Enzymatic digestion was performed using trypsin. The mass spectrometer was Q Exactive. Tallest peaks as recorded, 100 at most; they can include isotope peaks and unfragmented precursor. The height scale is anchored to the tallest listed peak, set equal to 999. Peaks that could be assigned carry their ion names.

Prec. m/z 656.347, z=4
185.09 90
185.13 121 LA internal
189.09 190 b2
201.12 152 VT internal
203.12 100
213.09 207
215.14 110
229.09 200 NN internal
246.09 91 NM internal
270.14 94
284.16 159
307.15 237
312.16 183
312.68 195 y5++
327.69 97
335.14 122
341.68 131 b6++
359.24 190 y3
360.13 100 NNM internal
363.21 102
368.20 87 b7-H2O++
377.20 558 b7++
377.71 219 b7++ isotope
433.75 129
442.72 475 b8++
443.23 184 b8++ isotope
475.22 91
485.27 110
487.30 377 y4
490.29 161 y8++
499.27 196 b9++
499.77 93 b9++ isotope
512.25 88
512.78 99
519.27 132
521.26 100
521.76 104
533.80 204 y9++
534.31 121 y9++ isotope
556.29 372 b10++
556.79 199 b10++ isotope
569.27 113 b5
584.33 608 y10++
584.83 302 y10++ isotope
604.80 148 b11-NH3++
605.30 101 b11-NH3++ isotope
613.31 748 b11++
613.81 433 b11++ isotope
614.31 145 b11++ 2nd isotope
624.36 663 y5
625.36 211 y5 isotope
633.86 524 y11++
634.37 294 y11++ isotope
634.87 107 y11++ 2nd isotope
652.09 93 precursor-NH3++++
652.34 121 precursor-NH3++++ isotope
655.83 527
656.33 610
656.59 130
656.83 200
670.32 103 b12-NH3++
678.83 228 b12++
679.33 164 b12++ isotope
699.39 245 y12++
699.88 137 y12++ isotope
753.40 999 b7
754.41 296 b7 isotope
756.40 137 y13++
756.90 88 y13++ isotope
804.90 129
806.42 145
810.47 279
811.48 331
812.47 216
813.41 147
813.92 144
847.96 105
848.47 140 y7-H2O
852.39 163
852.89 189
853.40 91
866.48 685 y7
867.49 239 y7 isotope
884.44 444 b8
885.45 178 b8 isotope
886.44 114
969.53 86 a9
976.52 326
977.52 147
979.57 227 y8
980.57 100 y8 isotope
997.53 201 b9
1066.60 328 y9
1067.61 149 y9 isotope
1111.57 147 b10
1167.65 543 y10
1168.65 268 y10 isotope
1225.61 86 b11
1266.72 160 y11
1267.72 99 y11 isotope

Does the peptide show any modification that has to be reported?
No, none to report.

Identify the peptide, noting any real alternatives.
STSHRLAMLNNMVTSLLEHQAIR (confidence 98%)

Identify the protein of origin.
Large ribosomal subunit protein bL17 (rplQ, Q1D747), residues 13 to 35.

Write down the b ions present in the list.
b2, b5, b6, b7, b8, b9, b10, b11 and b12.